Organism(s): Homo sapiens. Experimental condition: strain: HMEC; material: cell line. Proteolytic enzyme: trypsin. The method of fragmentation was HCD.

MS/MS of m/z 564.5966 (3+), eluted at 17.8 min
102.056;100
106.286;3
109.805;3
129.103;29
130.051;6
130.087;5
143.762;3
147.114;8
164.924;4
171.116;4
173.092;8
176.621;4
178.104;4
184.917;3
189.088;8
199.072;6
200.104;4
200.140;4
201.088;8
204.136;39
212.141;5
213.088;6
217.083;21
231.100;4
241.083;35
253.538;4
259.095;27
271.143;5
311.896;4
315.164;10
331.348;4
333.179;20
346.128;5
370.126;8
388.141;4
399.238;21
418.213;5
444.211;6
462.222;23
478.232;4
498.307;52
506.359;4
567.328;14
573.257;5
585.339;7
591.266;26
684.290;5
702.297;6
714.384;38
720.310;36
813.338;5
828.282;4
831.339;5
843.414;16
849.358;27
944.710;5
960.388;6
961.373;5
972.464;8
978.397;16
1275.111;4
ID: KAQAVSEEEEEEEGK
Estimated probability: 99%
PTMs: none; Matched intensity: 81%; Species: Homo sapiens; Measured neutral mass: 1690.768 Da; Stretches of unproven order: K1-A2, Q3-A4
Peak annotations: imm. E at 102.06, b5 at 498.31, y2 at 204.14, b7 at 714.38, y6 at 720.31, int. EE-H2O at 241.08, y1-H2O at 129.10, y7 at 849.36, int. EE at 259.10, y5 at 591.27, y4 at 462.22, b4 at 399.24, int. SE at 217.08, y3 at 333.18, y8 at 978.40, b6-H2O at 567.33, int. SE-CO at 189.09, b9 at 972.46, y1 at 147.11, b6 at 585.34, y4-H2O at 444.21, y6-H2O at 702.30, int. SE-H2O at 199.07, y8-H2O at 960.39, y1-NH3 at 130.09, y7-H2O at 831.34, int. AQA at 271.14, y8-NH3 at 961.37, y5-H2O at 573.26, int. SEE at 346.13, int. AQ at 200.10, int. EE-CO at 231.10, b2 at 200.14